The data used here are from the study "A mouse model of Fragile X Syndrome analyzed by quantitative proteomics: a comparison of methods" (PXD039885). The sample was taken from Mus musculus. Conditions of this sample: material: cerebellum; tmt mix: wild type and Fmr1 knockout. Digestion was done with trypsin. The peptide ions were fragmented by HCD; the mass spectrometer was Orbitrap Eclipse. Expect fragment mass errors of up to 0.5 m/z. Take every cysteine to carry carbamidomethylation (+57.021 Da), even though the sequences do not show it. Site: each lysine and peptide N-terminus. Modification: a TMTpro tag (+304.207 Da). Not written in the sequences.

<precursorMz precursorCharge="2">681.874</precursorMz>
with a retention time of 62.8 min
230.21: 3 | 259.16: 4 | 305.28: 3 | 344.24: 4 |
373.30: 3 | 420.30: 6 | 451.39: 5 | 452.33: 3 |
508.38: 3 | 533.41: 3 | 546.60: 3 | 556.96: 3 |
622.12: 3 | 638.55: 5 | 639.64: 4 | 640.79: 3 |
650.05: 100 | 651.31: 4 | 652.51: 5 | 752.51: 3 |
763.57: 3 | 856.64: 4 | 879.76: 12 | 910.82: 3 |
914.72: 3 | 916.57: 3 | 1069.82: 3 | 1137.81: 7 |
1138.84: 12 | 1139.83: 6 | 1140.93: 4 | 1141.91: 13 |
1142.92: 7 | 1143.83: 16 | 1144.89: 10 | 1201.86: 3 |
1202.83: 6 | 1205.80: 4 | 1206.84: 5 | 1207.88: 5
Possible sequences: {"DIFM(ox)FITR": "90%"}
Modified residues: oxidation on M4 | Chemical formula: C57[13C]7H100N12[15N]2O16S | Theoretical neutral mass: 1361.7338 Da | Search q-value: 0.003 | Precursor neutral mass: 1361.733 Da
Fragment assignments: 420.30 (b1), 533.41 (b2), 259.16 (y2-NH3), 652.51 (a3)